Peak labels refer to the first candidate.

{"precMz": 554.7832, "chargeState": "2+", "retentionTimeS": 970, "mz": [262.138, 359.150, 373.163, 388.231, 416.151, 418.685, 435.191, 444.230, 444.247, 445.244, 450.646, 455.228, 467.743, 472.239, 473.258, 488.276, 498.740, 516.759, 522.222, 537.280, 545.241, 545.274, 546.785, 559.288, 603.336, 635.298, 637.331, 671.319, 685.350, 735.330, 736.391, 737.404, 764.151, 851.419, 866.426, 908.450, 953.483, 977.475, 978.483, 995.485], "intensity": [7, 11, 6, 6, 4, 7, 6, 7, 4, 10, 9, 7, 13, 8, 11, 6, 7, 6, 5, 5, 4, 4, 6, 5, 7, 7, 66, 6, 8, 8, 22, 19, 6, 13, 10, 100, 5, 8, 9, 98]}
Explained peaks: y5+ = 637.331, y6+ = 736.391, y7+ = 851.419, y8+ = 908.450, y9+ = 995.485, b5+ = 472.239, b6+ = 635.298, y9-H2O+ = 977.475, a5+ = 444.247, y9-H2O+ M+1 = 978.483
Likeliest peptide: ISGDVYEGIR (0.99)
Mods: none
Monoisotopic mass: 1107.5560 Da
Precursor mass error: -3.8 ppm
Matched intensity: 60%
Backbone bonds with an ion: 6 of 9
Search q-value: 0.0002
Order not shown by the fragments: E7-R10

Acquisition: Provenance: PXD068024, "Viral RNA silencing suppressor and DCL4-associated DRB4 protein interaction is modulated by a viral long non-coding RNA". Source organism: Nicotiana benthamiana. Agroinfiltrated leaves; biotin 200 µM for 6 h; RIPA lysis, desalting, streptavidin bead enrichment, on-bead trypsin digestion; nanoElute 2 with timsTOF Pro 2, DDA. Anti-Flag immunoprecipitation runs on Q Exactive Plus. Recorded for this sample: material: leaf; treatment: TurboID-EYFP-p14 (bait); extract: streptavidin enrichment of biotinylated proteins; dose: 200 µM biotin; time: 40 h post-infiltration plus 6 h biotin; method: timsTOF Pro 2, DDA. Cleavage enzyme: trypsin.